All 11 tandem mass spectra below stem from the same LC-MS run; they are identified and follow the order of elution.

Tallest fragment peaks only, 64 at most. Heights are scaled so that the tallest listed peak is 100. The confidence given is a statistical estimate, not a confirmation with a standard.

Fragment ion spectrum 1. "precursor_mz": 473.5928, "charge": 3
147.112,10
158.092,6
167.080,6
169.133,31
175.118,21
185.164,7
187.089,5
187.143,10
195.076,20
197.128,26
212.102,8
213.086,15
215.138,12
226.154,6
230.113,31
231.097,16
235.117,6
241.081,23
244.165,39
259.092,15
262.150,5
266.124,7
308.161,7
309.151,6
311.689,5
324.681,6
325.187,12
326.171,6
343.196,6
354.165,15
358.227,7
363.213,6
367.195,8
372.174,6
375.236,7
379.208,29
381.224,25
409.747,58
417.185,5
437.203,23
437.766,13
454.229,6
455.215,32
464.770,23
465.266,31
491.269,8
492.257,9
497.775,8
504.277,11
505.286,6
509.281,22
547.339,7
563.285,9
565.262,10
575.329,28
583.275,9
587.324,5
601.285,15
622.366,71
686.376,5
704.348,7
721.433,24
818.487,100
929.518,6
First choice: EELTQPVLQHPK [99%]
Protein match: Protein PAL OF QUIRKY (POQ, Q9LF06) | Residues: 176-187 | Precursor neutral mass: 1417.757 Da
Fragment ions:
147.112	y1 +K
244.165	y2 +P
381.224	y3 +H
509.281	y4 +Q
622.366	y5 +L
311.689	y5++
721.433	y6 +V
818.487	y7 +P
409.747	y7++
259.092	b2 +EE
372.174	b3 +L
601.285	b5 +TQ
226.154	y2-H2O
363.213	y3-H2O
491.269	y4-H2O
492.257	y4-NH3
929.518	y8-NH3
465.266	y8-NH3++
241.081	b2-H2O
354.165	b3-H2O
455.215	b4-H2O
583.275	b5-H2O
231.097	a2
169.133	internal PV-CO
187.143	internal LT-CO
197.128	internal PV
212.102	internal TQ-H2O
215.138	internal LT
230.113	internal TQ
235.117	internal HP
266.124	internal QH
325.187	internal QPV
343.196	internal LTQ
379.208	internal LQH
575.329	internal PVLQH

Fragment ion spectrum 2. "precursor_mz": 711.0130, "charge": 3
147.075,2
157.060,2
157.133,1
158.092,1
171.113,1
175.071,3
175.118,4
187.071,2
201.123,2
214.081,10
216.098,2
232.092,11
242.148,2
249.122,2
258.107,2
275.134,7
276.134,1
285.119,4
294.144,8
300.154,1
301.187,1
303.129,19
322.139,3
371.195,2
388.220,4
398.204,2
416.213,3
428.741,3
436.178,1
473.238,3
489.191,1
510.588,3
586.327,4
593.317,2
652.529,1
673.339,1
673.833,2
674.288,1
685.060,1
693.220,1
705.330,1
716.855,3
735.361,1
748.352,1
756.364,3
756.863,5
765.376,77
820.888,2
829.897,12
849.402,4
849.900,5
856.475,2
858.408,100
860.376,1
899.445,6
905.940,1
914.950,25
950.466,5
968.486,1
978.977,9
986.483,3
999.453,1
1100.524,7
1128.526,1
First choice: SSGAIGEPSC(+57.02)SIENRPINSR [99%]
Protein match: GYF domain-containing protein (C24_LOCUS2709, A0A5S9W2N9) | Residues: 700-719 | Precursor neutral mass: 2130.017 Da
Fragment ions:
175.118	y1 +R
586.327	y5
856.475	y7 +NR
428.741	y7++
593.317	y10++ +SIE
673.339	y11++ +C(+57.02)
716.855	y12++ +S
765.376	y13++ +P
829.897	y14++ +E
858.408	y15++ +G
914.950	y16++ +I
950.466	y17++ +A
175.071	b2 +SS
232.092	b3 +G
303.129	b4 +A
416.213	b5 +I
473.238	b6 +G
158.092	y1-NH3
968.486	y8-NH3
756.364	y13-H2O++
756.863	y13-NH3++
820.888	y14-H2O++
849.402	y15-H2O++
849.900	y15-NH3++
905.940	y16-H2O++
157.060	b2-H2O
214.081	b3-H2O
285.119	b4-H2O
398.204	b5-H2O
147.075	a2
275.134	a4
388.220	a5
705.330	parent-NH3+++
171.113	internal IG
187.071	internal GE
201.123	internal SI
216.098	internal SGA
242.148	internal GAI
300.154	internal IGE

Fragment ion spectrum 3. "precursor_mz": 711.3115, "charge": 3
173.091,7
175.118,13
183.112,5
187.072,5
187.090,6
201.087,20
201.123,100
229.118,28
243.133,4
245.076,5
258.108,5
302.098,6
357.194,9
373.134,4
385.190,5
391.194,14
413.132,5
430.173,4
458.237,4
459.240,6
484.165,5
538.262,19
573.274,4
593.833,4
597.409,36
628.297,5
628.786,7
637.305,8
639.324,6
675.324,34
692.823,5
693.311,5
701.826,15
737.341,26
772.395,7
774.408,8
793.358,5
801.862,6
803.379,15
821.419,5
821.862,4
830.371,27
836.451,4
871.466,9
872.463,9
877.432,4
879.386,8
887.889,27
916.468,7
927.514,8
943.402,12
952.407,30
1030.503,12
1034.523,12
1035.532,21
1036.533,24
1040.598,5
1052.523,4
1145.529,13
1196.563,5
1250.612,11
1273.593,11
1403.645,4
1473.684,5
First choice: DLEDGEAEQDNLQHFSER [99%]
Protein match: Histone deacetylase interacting domain-containing protein (AN1_LOCUS22272, A0A654G167) | Residues: 285-302 | Precursor neutral mass: 2130.913 Da
Fragment ions:
175.118	y1 +R
391.194	y3 +SE
538.262	y4 +F
675.324	y5 +H
803.379	y6 +Q
916.468	y7 +L
1030.503	y8 +N
1145.529	y9 +D
573.274	y9++
1273.593	y10 +Q
637.305	y10++
701.826	y11++ +E
1473.684	y12 +A
737.341	y12++
801.862	y13++ +E
830.371	y14++ +G
887.889	y15++ +D
952.407	y16++ +E
229.118	b2 +DL
628.297	y10-H2O++
628.786	y10-NH3++
692.823	y11-H2O++
693.311	y11-NH3++
793.358	y13-NH3++
821.862	y14-NH3++
879.386	y15-NH3++
943.402	y16-H2O++
201.123	a2
173.091	internal EA-CO
187.072	internal GE
201.087	internal EA
243.133	internal LE
245.076	internal ED
258.108	internal EQ
302.098	internal EDG
373.134	internal EQD

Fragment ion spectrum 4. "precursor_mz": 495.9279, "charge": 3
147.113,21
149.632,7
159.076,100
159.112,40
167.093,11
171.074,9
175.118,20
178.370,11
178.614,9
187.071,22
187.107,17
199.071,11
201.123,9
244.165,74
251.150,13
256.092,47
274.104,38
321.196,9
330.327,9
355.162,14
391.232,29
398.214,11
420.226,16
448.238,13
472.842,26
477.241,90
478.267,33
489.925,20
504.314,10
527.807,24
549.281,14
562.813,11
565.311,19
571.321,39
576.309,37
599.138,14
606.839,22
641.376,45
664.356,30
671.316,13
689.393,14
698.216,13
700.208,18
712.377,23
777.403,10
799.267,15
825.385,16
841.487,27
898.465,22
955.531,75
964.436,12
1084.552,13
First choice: GTDASVNSIHLFPK [99%]
Precursor neutral mass: 1484.762 Da
Fragment ions:
147.113	y1 +K
244.165	y2 +P
391.232	y3 +F
504.314	y4 +L
641.376	y5 +H
321.196	y5++
841.487	y7 +SI
955.531	y8 +N
478.267	y8++
527.807	y9++ +V
571.321	y10++ +S
606.839	y11++ +A
664.356	y12++ +D
159.076	b2 +GT
274.104	b3 +D
562.813	y10-NH3++
256.092	b3-H2O
964.436	b10-H2O
489.925	parent-H2O+++
159.112	internal SV-CO
187.071	internal DA
187.107	internal SV
201.123	internal SI
251.150	internal IH

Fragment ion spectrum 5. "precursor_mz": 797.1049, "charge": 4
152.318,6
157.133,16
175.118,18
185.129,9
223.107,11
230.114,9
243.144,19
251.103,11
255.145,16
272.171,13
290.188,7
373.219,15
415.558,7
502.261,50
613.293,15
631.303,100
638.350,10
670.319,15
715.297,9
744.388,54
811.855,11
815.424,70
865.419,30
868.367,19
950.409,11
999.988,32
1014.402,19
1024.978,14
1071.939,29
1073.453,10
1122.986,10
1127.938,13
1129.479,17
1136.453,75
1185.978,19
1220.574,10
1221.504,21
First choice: YSLQEDQHQPQHEDYEDEVAIEETPR [99%]
Precursor neutral mass: 3184.390 Da
Fragment ions:
175.118	y1 +R
272.171	y2 +P
373.219	y3 +T
502.261	y4 +E
631.303	y5 +E
744.388	y6 +I
815.424	y7 +A
251.103	b2 +YS
1129.479	b9
868.367	b14++
1071.939	b17++ +YED
1136.453	b18++ +E
1185.978	b19++ +V
1221.504	b20++ +A
255.145	y2-NH3
613.293	y5-H2O
1127.938	b18-NH3++
223.107	a2
157.133	internal AI-CO
185.129	internal AI

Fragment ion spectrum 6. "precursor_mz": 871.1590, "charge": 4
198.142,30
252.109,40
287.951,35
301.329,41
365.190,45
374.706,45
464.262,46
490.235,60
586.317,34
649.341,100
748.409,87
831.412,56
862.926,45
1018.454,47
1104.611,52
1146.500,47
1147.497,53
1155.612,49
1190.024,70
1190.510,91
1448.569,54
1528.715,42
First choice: NHLVANVQNLSGSNIETNQSHDYDNNISNGGR [90%]
Precursor neutral mass: 3480.607 Da
Fragment ions:
490.235	y5
831.412	y8 +NNI
1146.500	y21++
1190.024	y22++ +S
252.109	b2 +NH
365.190	b3 +L
464.262	b4 +V
649.341	b6 +AN
748.409	b7 +V
374.706	b7++

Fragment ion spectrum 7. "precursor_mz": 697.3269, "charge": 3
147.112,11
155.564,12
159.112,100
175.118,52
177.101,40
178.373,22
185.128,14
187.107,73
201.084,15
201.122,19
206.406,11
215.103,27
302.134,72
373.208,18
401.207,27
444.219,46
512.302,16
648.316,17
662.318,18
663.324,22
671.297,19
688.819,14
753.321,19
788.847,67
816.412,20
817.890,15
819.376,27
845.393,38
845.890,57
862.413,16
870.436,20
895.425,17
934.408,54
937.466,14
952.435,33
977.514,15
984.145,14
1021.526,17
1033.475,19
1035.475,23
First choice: SVDVIAEDDLVDSC(+57.02)KPGDR [99%]
Precursor neutral mass: 2088.959 Da
Fragment ions:
175.118	y1 +R
444.219	y4 +PGD
819.376	y7 +SC(+57.02)K
934.408	y8 +D
1033.475	y9 +V
688.819	y12++ +DDL
753.321	y13++ +E
788.847	y14++ +A
845.393	y15++ +I
952.435	y17++ +DV
187.107	b2 +SV
302.134	b3 +D
401.207	b4 +V
159.112	a2
373.208	a4
185.128	internal IA
201.084	internal AE
215.103	internal VD
845.890	y15++ iso1

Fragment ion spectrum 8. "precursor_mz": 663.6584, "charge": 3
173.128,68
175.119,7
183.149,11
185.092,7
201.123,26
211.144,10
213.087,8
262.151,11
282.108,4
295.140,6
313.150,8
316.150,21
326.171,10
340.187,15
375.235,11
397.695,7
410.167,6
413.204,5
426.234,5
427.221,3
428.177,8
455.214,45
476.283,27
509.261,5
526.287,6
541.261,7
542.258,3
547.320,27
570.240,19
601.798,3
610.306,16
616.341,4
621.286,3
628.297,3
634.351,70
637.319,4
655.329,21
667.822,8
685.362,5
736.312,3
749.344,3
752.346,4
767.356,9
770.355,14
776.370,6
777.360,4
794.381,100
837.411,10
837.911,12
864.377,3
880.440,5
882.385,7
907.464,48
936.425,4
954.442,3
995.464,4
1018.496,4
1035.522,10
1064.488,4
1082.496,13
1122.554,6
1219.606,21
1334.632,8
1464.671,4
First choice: SIDPLEDPSQLC(+57.02)SATLSR [99%]
Precursor neutral mass: 1987.953 Da
Fragment ions:
175.119	y1 +R
262.151	y2 +S
375.235	y3 +L
476.283	y4 +T
547.320	y5 +A
634.351	y6 +S
794.381	y7 +C(+57.02)
397.695	y7++
907.464	y8 +L
1035.522	y9 +Q
1122.554	y10 +S
1219.606	y11 +P
610.306	y11++
1334.632	y12 +D
667.822	y12++
837.411	y15++ +PLE
201.123	b2 +SI
316.150	b3 +D
413.204	b4 +P
526.287	b5 +L
655.329	b6 +E
770.355	b7 +D
954.442	b9 +PS
1082.496	b10 +Q
616.341	y6-H2O
776.370	y7-H2O
777.360	y7-NH3
1018.496	y9-NH3
509.261	y9-H2O++
601.798	y11-NH3++
637.319	b6-H2O
752.346	b7-H2O
936.425	b9-H2O
1064.488	b10-H2O
173.128	a2
183.149	internal PL-CO
185.092	internal PS
211.144	internal PL
213.087	internal DP
295.140	internal PSQ-H2O
313.150	internal PSQ
326.171	internal IDP
340.187	internal PLE
426.234	internal PSQL
428.177	internal DPSQ
455.214	internal DPLE
837.911	y15++ iso1

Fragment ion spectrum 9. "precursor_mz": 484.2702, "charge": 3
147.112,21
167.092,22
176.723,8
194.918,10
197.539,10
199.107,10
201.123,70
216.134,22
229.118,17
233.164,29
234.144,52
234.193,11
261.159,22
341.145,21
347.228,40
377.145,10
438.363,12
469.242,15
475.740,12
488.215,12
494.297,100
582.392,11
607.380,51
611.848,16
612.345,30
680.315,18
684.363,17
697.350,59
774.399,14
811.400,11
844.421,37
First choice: DLKPENFLFLSK [99%]
Precursor neutral mass: 1449.789 Da
Fragment ions:
147.112	y1 +K
234.144	y2 +S
347.228	y3 +L
494.297	y4 +F
607.380	y5 +L
611.848	y10++
229.118	b2 +DL
697.350	b6
844.421	b7 +F
216.134	y2-H2O
201.123	a2
233.164	internal FL-CO
261.159	internal FL
341.145	internal PEN
469.242	internal KPEN
488.215	internal PENF

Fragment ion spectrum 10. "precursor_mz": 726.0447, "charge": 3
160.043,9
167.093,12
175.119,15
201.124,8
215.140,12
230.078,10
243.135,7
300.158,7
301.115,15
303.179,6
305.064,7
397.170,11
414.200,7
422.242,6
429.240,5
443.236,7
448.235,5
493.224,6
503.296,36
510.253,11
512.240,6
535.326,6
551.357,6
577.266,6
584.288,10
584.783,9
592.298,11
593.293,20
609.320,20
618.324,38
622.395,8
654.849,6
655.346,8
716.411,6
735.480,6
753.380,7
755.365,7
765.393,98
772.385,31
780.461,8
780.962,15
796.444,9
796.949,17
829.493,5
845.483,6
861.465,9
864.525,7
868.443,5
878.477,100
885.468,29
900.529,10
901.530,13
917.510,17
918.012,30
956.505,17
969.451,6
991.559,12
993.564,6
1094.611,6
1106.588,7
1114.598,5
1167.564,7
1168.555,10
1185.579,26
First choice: QMHIVYLANDILFDSLQR [99%]
Protein match: SUPPRESSOR-OF-WHITE-APRICOT/SURP RNA-binding domain containing protein 1 (SWAP1, O49570) | Residues: 323-340 | Precursor neutral mass: 2175.112 Da
Fragment ions:
175.119	y1 +R
303.179	y2 +Q
503.296	y4 +SL
618.324	y5 +D
765.393	y6 +F
878.477	y7 +L
991.559	y8 +I
1106.588	y9 +D
397.170	b3 +QMH
510.253	b4 +I
609.320	b5 +V
772.385	b6 +Y
885.468	b7 +L
443.236	b7++
956.505	b8 +A
1185.579	b10 +ND
593.293	b10++
493.224	b4-NH3
592.298	b5-NH3
755.365	b6-NH3
868.443	b7-NH3
1167.564	b10-H2O
1168.555	b10-NH3
584.288	b10-H2O++
584.783	b10-NH3++
201.124	internal SL
230.078	internal ND
301.115	internal AND
414.200	internal LAND

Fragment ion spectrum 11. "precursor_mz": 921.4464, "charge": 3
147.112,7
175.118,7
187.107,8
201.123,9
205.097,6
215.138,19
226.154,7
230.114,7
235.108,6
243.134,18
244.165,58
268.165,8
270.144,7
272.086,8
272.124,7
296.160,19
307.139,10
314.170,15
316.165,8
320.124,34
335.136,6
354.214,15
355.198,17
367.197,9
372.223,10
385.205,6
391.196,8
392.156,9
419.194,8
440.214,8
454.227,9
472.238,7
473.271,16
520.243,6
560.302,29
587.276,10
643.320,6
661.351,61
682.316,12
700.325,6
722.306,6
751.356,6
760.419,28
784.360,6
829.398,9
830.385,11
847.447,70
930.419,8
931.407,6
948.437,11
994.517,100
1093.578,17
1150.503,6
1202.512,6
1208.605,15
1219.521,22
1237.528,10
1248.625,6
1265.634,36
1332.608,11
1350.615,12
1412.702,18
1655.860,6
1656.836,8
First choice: ELAASGNGFTSDSLFGDVFSVTSTQPK [99%]
Precursor neutral mass: 2761.317 Da
Fragment ions:
147.112	y1 +K
244.165	y2 +P
372.223	y3 +Q
473.271	y4 +T
560.302	y5 +S
661.351	y6 +T
760.419	y7 +V
847.447	y8 +S
994.517	y9 +F
1093.578	y10 +V
1208.605	y11 +D
1265.634	y12 +G
1412.702	y13 +F
243.134	b2 +EL
314.170	b3 +A
385.205	b4 +A
472.238	b5 +S
700.325	b8 +GNG
948.437	b10 +FT
1150.503	b12 +SD
1237.528	b13 +S
1350.615	b14 +L
226.154	y2-H2O
354.214	y3-H2O
355.198	y3-NH3
296.160	b3-H2O
367.197	b4-H2O
454.227	b5-H2O
682.316	b8-H2O
931.407	b10-NH3
1219.521	b13-H2O
1332.608	b14-H2O
215.138	a2
187.107	internal SV
201.123	internal SL
205.097	internal GF
230.114	internal TQ
235.108	internal FS
272.124	internal GDV
320.124	internal FGD
419.194	internal FGDV

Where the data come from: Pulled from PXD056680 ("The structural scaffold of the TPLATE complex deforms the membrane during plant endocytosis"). Derived from Arabidopsis thaliana. The study determines the structure and flexibility of the plant TPLATE endocytic complex by integrative structural approaches including crosslinking mass spectrometry. The digest was prepared with trypsin.